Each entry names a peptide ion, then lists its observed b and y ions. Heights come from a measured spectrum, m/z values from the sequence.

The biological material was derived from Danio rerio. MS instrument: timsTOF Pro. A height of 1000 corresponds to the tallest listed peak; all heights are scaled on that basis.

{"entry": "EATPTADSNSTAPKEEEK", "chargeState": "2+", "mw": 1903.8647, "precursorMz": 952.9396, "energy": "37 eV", "productMz": [1334.607,1219.580,1146.491,1132.548,1018.505,931.473,887.374,830.425,759.388,686.299,571.272,534.241,500.235,405.198,276.155], "intensity": [234,915,1000,468,830,277,192,766,468,915,787,489,787,532,575], "annotation": ["y12+","y11+","b12+","y10+","y9+","y8+","b9+","y7+","y6+","b7+","b6+","y4+","b5+","y3+","y2+"]}

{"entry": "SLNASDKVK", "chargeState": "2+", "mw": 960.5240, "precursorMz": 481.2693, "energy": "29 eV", "productMz": [874.499,815.426,761.415,716.357,647.372,588.262,576.335,489.303,473.235,386.203,374.276,315.166,246.181,201.123], "intensity": [22,130,1000,38,372,22,485,172,63,86,245,129,66,84], "annotation": ["y8+","b8+","y7+","b7+","y6+","b6+","y5+","y4+","b5+","b4+","y3+","b3+","y2+","b2+"]}

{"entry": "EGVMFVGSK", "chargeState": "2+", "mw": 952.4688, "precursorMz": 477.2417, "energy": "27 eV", "productMz": [824.433,767.412,668.344,537.303,390.235,291.166,286.140,234.145], "intensity": [76,97,813,1000,831,292,182,157], "annotation": ["y8+","y7+","y6+","y5+","y4+","y3+","b3+","y2+"]}

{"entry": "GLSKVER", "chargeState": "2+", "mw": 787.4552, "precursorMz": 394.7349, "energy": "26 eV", "productMz": [731.441,618.357,614.351,531.325,485.308,403.230,304.162,258.145], "intensity": [44,1000,19,182,55,489,172,115], "annotation": ["y6+","y5+","b6+","y4+","b5+","y3+","y2+","b3+"]}

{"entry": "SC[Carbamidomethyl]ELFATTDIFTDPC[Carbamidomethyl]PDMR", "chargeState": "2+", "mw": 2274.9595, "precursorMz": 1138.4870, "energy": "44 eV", "productMz": [1285.577,1138.509,1138.466,1025.424,991.397,890.349,809.350,775.323,708.302,518.239,490.197,306.159], "intensity": [208,585,717,189,245,340,396,1000,434,170,830,755], "annotation": ["b11+","b10+","y9+","b9+","y8+","y7+","b7+","y6+","b6+","y4+","b4+","y2+"]}

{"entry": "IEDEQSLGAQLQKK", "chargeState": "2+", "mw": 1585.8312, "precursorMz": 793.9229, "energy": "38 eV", "productMz": [1229.685,1100.642,972.584,885.552,772.468,702.294,644.409,615.262,516.350,487.203,403.266,358.161,275.208,243.134], "intensity": [459,247,224,118,271,529,541,1000,600,400,212,682,553,282], "annotation": ["y11+","y10+","y9+","y8+","y7+","b6+","y5+","b5+","y4+","b4+","y3+","b3+","y2+","b2+"]}

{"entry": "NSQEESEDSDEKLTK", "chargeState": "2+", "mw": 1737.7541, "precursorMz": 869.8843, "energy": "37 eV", "productMz": [1280.585,1151.543,1121.386,1064.511,935.468,820.441,733.409,675.258,618.382,588.226,489.340,459.183,361.245,330.141,248.160,202.082], "intensity": [106,255,96,436,223,234,426,904,564,234,255,532,511,415,1000,798], "annotation": ["y11+","y10+","b10+","y9+","y8+","y7+","y6+","b6+","y5+","b5+","y4+","b4+","y3+","b3+","y2+","b2+"]}

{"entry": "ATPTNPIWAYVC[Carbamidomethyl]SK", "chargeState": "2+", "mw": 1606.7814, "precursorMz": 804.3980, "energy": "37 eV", "productMz": [1123.560,1026.508,913.424,881.452,727.344,656.307,582.288,493.244,485.235,394.175,371.193,234.145], "intensity": [380,1000,240,180,560,800,780,180,800,500,500,820], "annotation": ["y9+","y8+","y7+","b8+","y6+","y5+","b6+","y4+","b5+","y3+","b4+","y2+"]}